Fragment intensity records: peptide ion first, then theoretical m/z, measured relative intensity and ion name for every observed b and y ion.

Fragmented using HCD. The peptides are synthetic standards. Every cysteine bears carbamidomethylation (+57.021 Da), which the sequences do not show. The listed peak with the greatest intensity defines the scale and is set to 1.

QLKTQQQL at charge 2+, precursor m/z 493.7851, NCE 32
<132.1019, 0.63> = y1
<242.1499, 1.00> = b2
<260.1605, 0.29> = y2
<300.1792, 0.11> = b5++
<364.2085, 0.43> = b6++
<388.2191, 0.17> = y3
<428.2378, 0.28> = b7++
<471.2926, 0.29> = b4
<599.3511, 0.57> = b5
<727.4097, 0.93> = b6
<745.4203, 0.55> = y6

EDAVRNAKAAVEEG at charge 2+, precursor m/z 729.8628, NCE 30
<205.0819, 0.29> = y2
<316.1139, 0.93> = b3
<334.1245, 0.41> = y3
<433.1929, 0.23> = y4
<478.2514, 0.52> = b9++
<513.7700, 0.65> = b10++
<563.3042, 0.45> = b11++
<571.2834, 0.23> = b5
<607.8280, 0.68> = y12++
<627.8255, 0.64> = b12++
<692.3468, 1.00> = b13++
<756.3635, 0.65> = b7
<884.4584, 0.93> = b8
<955.4955, 0.64> = b9
<1026.5327, 0.65> = b10
<1125.6011, 0.91> = b11

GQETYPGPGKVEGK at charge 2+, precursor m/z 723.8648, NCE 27
<186.0873, 0.18> = b2
<204.1343, 0.11> = y2
<315.1299, 0.07> = b3
<333.1768, 0.04> = y3
<416.1776, 0.09> = b4
<432.2453, 0.02> = y4
<434.7480, 0.05> = y9++
<516.2797, 0.03> = y10++
<566.8035, 0.02> = y11++
<579.2409, 0.07> = b5
<622.3013, 0.03> = b12++
<631.3248, 0.09> = y12++
<695.3541, 0.02> = y13++
<714.4145, 0.07> = y7
<771.4359, 0.06> = y8
<868.4887, 1.00> = y9
<1031.5520, 0.16> = y10
<1114.5527, 0.03> = b11
<1132.5997, 0.08> = y11
<1243.5953, 0.07> = b12
<1261.6423, 0.06> = y12

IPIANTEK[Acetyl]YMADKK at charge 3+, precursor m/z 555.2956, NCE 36
<147.1128, 0.30> = y1
<211.1441, 0.63> = b2
<275.2078, 0.94> = y2
<296.6598, 0.04> = y5++
<324.2282, 0.05> = b3
<378.1915, 0.05> = y6++
<390.2347, 0.25> = y3
<395.2653, 0.07> = b4
<461.2718, 0.60> = y4
<463.2442, 0.16> = y7++
<509.3082, 0.07> = b5
<527.7655, 0.05> = y8++
<578.2894, 0.17> = y9++
<592.3123, 0.80> = y5
<610.3559, 0.08> = b6
<635.3108, 0.16> = y10++
<670.8294, 0.45> = y11++
<727.3714, 0.19> = y12++
<739.3985, 0.13> = b7
<755.3756, 1.00> = y6
<775.8978, 0.16> = y13++
<909.5040, 0.09> = b8
<925.4811, 0.56> = y7
<1054.5238, 0.24> = y8
<1155.5714, 0.19> = y9
<1269.6144, 0.13> = y10
<1340.6515, 0.27> = y11
<1453.7356, 0.02> = y12

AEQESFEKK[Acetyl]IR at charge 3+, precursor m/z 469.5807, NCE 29
<175.1190, 0.19> = y1
<201.0870, 0.59> = b2
<229.6579, 0.01> = y3++
<288.2030, 0.16> = y2
<293.7054, 0.10> = y4++
<329.1456, 0.03> = b3
<358.2267, 0.10> = y5++
<431.7609, 0.24> = y6++
<458.3085, 0.35> = y3
<475.2769, 0.73> = y7++
<539.7982, 0.61> = y8++
<586.4035, 0.41> = y4
<603.8275, 1.00> = y9++
<668.3488, 0.49> = y10++
<715.4461, 0.33> = y5
<862.5145, 0.19> = y6
<949.5466, 0.45> = y7
<1078.5891, 0.11> = y8

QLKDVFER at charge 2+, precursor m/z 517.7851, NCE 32
<175.1190, 0.33> = y1
<242.1499, 0.06> = b2
<304.1616, 0.09> = y2
<397.2138, 0.25> = y6++
<451.2299, 0.38> = y3
<453.7558, 0.05> = y7++
<485.2718, 0.01> = b4
<550.2984, 0.65> = y4
<665.3253, 1.00> = y5
<793.4203, 0.90> = y6
<860.4512, 0.01> = b7
<906.5043, 0.08> = y7

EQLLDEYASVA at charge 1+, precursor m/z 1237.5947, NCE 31
<258.1085, 1.00> = b2
<371.1925, 0.85> = b3
<484.2766, 0.18> = b4
<599.3035, 0.29> = b5
<728.3461, 0.34> = b6
<891.4094, 0.15> = b7
<962.4465, 0.11> = b8

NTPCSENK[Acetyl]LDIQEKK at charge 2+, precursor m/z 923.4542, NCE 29
<147.1128, 0.02> = y1
<216.0979, 0.05> = b2
<275.2078, 0.05> = y2
<404.2504, 0.03> = y3
<532.3090, 0.04> = y4
<645.3930, 0.07> = y5
<760.4199, 0.07> = y6
<767.3825, 0.04> = y12++
<815.9089, 1.00> = y13++
<866.4327, 0.05> = y14++
<873.5040, 0.04> = y7
<1043.6095, 0.03> = y8
<1157.6525, 0.06> = y9
<1286.6951, 0.01> = y10
<1373.7271, 0.08> = y11
<1533.7577, 0.02> = y12
<1630.8105, 0.08> = y13

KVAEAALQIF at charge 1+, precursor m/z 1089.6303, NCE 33
<166.0863, 0.04> = y1
<228.1707, 0.04> = b2
<279.1703, 0.03> = y2
<299.2078, 0.10> = b3
<428.2504, 0.26> = b4
<499.2875, 0.34> = b5
<570.3246, 0.72> = b6
<683.4086, 0.92> = b7
<811.4672, 1.00> = b8
<924.5513, 0.62> = b9

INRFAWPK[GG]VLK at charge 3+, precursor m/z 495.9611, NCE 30
<147.1128, 0.17> = y1
<228.1343, 0.02> = b2
<260.1969, 0.09> = y2
<301.6741, 0.01> = b5++
<349.7316, 0.42> = y5++
<359.2653, 0.07> = y3
<384.2354, 0.04> = b3
<394.7137, 0.13> = b6++
<442.7713, 0.02> = y6++
<443.2401, 0.01> = b7++
<531.3038, 0.04> = b4
<601.4032, 0.15> = y4
<602.3409, 0.67> = b5
<613.8433, 0.01> = b9++
<629.8746, 0.05> = y9++
<670.3853, 0.02> = b10++
<686.8961, 0.36> = y10++
<698.4559, 1.00> = y5
<788.4202, 0.35> = b6
<884.5353, 0.05> = y6

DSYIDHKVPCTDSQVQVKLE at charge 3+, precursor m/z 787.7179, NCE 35
<148.0604, 0.28> = y1
<203.0663, 0.22> = b2
<261.1445, 0.49> = y2
<366.1296, 0.39> = b3
<389.2395, 1.00> = y3
<430.2009, 0.09> = b7++
<479.2137, 0.10> = b4
<479.7351, 0.04> = b8++
<488.3079, 0.27> = y4
<528.2615, 0.05> = b9++
<594.2406, 0.05> = b5
<608.2768, 0.06> = b10++
<616.3665, 0.17> = y5
<658.8006, 0.08> = b11++
<702.3454, 0.12> = y12++
<715.4349, 0.13> = y6
<716.3141, 0.14> = b12++
<731.2995, 0.22> = b6
<759.8301, 0.13> = b13++
<823.8594, 0.36> = b14++
<859.3945, 0.52> = b7
<873.3936, 0.18> = b15++
<930.5255, 0.09> = y8
<937.4229, 0.11> = b16++
<941.9700, 0.03> = y16++
<958.4629, 0.54> = b8
<986.9571, 0.03> = b17++
<1045.5524, 0.04> = y9
<1055.5156, 0.02> = b9
<1146.6001, 0.04> = y10
<1403.6835, 0.03> = y12